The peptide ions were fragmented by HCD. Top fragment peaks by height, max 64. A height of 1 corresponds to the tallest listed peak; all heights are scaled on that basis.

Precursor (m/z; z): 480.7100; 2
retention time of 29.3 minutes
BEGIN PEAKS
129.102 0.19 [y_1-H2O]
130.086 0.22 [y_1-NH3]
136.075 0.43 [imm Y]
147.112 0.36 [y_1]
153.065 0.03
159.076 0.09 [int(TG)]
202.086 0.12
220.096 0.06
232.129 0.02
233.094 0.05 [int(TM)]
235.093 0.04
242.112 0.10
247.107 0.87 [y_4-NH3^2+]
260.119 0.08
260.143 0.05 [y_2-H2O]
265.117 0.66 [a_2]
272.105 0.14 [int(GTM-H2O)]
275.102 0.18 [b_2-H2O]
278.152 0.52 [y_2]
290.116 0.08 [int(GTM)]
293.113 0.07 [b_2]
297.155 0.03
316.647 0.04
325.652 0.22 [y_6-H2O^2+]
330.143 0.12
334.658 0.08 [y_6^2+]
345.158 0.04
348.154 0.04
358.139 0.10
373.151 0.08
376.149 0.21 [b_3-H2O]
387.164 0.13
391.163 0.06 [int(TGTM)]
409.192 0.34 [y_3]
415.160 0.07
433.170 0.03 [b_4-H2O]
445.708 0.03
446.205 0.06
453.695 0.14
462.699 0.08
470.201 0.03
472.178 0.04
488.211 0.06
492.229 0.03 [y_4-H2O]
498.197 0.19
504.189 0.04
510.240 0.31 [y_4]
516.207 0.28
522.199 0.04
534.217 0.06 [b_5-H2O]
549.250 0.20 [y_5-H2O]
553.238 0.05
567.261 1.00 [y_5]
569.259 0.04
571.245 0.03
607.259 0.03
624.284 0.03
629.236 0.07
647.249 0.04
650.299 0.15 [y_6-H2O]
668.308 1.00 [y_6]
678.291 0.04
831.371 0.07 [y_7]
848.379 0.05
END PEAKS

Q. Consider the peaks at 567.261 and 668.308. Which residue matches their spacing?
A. gap=101.047; residue=threonine (T); residue mass=101.048

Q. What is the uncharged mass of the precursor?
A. 959.405 Da, found by subtracting 1.00728 from the m/z and multiplying the difference by 2.

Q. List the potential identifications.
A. EYTGTMMK
ID confidence: 99%